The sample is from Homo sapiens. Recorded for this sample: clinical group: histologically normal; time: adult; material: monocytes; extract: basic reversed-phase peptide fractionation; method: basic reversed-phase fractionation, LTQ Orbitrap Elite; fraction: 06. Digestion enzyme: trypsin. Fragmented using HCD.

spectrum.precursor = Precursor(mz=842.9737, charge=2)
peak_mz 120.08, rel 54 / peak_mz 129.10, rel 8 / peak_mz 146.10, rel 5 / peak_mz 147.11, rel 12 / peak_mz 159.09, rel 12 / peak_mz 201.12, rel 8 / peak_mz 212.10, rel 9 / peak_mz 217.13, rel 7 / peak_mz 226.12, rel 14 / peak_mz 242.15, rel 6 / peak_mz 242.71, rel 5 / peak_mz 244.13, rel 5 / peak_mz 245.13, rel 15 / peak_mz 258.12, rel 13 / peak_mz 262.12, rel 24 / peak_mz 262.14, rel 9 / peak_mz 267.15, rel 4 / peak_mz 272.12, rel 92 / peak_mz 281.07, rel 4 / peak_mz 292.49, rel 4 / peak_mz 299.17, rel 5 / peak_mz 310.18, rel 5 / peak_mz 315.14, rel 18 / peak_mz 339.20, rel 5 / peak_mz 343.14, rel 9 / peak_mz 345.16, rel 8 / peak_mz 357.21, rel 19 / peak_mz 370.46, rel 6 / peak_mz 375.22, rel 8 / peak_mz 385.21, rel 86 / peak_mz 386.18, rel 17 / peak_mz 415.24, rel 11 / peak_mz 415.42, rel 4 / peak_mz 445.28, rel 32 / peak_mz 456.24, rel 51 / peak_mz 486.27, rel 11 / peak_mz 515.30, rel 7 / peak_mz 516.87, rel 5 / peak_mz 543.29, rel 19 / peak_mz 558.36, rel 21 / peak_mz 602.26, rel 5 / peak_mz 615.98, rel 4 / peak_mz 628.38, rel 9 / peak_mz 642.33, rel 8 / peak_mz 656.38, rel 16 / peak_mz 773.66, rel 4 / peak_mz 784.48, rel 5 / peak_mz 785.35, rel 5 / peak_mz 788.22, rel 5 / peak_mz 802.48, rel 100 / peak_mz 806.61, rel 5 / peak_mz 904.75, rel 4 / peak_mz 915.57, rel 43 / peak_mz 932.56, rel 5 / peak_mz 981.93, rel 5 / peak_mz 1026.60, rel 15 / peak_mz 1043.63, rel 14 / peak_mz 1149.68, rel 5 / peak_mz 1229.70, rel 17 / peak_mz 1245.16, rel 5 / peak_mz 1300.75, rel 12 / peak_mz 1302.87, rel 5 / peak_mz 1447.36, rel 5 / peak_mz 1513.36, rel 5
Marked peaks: 802.48 is y8; 272.12 is b2; 385.21 is b3; 120.08 is immonium F; 456.24 is b4; 915.57 is y9; 445.28 is y5; 558.36 is y6; 357.21 is a3; 543.29 is internal PFLGAG; 315.14 is internal WQ; 1229.70 is y11; 386.18 is internal AWQ; 1026.60 is y10-NH3; 245.13 is internal PF; 1043.63 is y10; 258.12 is internal AW; 147.11 is y1; 159.09 is immonium W; 486.27 is internal QIPF; 415.24 is internal PFLG; 642.33 is b5; 129.10 is y1-H2O; 217.13 is internal PF-CO; 242.15 is internal QI; 244.13 is a2; 299.17 is internal LGAG; 339.20 is internal QIP
Proposed peptides: {"[Carbamyl]-DLIAWQIPFLGAGIK": 0.99}
PTMs: carbamylation on the N-terminus
Calculated monoisotopic mass: 1683.9348 Da
Precursor error: -1.2 ppm
Matched intensity: 74%
Cleavages seen: 9 of 14
Species: Homo sapiens
Neutral mass: 1683.933 Da
Stretches of unproven order: D1-L2, P8-F9, G11-I14